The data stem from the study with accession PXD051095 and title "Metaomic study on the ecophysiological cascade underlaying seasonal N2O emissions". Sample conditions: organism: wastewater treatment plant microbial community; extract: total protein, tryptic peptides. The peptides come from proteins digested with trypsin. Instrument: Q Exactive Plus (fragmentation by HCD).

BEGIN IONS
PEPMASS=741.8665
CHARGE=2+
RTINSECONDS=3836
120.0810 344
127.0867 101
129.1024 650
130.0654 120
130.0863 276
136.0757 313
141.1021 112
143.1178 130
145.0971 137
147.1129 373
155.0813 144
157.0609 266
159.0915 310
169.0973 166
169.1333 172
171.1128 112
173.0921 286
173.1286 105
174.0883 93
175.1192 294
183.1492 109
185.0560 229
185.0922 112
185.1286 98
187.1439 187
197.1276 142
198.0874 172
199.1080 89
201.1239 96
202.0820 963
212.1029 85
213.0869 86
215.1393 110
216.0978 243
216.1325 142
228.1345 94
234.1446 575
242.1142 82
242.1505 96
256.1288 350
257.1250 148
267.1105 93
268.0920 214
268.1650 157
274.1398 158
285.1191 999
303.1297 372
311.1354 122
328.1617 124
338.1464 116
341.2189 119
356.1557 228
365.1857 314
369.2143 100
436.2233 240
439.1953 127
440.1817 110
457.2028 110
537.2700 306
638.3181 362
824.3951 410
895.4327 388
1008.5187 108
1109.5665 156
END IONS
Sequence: SNTATLAWTTAMSK
Chance of being right: 99%
PTMs: none
Calculated monoisotopic mass: 1481.7184 Da
Explained intensity: 68%
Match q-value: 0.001
Measured neutral mass: 1481.718 Da
Peaks accounted for: {"y1-18": 129.1024, "y1-17": 130.0863, "int TA-28": 145.0971, "y1": 147.1129, "int TA-18": 155.0813, "immonium W": 159.0915, "int TA": 173.0921, "a2": 174.0883, "b2-17": 185.0560, "int LA": 185.1286, "int TL-28": 187.1439, "int TL-18": 197.1276, "int NT-18": 198.0874, "b2": 202.0820, "int TL": 215.1393, "int NT": 216.0978, "y2-18": 216.1325, "y2": 234.1446, "int TAT-18": 256.1288, "int TAT": 274.1398, "b3-18": 285.1191, "b3": 303.1297, "b4-18": 356.1557, "y3": 365.1857, "y4": 436.2233, "b5-18": 457.2028, "y5": 537.2700, "y6": 638.3181, "y7": 824.3951, "y8": 895.4327, "y9": 1008.5187, "y10": 1109.5665}